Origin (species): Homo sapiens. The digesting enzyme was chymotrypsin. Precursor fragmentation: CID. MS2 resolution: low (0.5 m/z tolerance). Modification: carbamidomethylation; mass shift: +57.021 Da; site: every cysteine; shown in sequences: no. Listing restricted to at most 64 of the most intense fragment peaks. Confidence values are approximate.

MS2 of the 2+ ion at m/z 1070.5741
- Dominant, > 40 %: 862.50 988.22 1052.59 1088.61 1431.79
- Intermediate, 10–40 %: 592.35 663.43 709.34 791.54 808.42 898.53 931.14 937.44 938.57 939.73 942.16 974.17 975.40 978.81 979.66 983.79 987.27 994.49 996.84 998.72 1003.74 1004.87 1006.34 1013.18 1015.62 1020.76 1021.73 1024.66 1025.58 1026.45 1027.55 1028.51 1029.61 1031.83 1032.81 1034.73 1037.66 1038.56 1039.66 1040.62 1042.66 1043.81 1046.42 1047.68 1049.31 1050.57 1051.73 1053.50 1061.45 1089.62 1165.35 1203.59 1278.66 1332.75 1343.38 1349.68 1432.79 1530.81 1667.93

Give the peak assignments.
663.43	y5
862.50	y7
1088.61	y9
1203.59	y10
1332.75	y11
1431.79	y12
1530.81	y13
1667.93	y14
898.53	y15^2+
942.16	y16^2+
709.34	b7
808.42	b8
937.44	b9
1052.59	b10
1278.66	b12
1349.68	b13
938.57	b17^2+
988.22	b18^2+
592.35	b6-H2O
791.54	y6 or b8-NH3
1061.45	prec-H2O^2+
1053.50	b10 iso1
1089.62	y9 iso1
1432.79	y12 iso1

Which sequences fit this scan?
AGESKHVVEDLIAQIREVF
Estimated probability: 99%